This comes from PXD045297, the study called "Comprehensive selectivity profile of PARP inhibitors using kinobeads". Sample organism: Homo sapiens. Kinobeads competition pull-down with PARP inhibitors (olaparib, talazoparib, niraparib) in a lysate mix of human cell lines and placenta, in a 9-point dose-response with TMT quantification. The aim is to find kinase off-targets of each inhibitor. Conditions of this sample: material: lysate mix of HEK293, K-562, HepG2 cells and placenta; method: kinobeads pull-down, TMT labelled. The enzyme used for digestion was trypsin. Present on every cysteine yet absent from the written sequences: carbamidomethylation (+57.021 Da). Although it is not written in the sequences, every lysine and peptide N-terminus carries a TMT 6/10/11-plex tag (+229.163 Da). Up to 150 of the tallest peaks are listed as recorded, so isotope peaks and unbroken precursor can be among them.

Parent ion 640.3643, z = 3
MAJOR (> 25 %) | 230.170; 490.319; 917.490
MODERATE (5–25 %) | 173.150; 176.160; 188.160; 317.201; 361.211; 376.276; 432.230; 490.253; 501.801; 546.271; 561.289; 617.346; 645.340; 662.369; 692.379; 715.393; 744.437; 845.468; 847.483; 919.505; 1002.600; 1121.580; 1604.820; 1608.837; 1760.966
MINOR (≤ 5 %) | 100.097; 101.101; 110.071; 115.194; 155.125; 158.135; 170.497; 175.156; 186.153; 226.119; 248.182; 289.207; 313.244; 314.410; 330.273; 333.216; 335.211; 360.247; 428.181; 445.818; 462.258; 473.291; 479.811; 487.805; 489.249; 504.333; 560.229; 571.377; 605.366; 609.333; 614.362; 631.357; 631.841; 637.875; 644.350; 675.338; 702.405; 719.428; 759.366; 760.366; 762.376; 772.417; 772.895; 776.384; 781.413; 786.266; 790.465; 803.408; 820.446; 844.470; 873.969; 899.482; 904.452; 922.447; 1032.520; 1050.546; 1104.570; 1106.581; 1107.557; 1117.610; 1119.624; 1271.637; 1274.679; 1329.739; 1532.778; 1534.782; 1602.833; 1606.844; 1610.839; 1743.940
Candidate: SDGGVKPQSN[+0.9840]NK
Confidence: high
Modified residues: deamidation on N10 | Calculated monoisotopic mass: 1918.0728 Da | Precursor error: -0.9 ppm | Matched intensity: 57% | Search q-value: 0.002 | From protein: Isoform 9 of Calcium/calmodulin-dependent protein kinase type II subunit gamma (CAMK2G, Q13555-9) | Taxon: Homo sapiens | Measured neutral mass: 1918.071 Da | Order taken from the database: S9-N10
What each peak is:
m/z 376.28: y1
m/z 490.32: y2
m/z 692.38: y4
m/z 820.45: y5
m/z 917.49: y6
m/z 637.88: y7^2
m/z 744.44: y10^2
m/z 317.20: b1
m/z 432.23: b2
m/z 489.25: b3
m/z 546.27: b4
m/z 645.34: b5
m/z 1002.60: b6
m/z 501.80: b6^2
m/z 614.36: b8^2
m/z 715.39: b10^2
m/z 772.42: b11^2
m/z 473.29: y2-NH3
m/z 675.34: y4-NH3
m/z 803.41: y5-NH3
m/z 899.48: y6-H2O
m/z 289.21: a1
m/z 617.35: a5
m/z 428.18: int(PQSN[+0.9840])
m/z 571.38: int(GGVK)
m/z 230.17: whole tag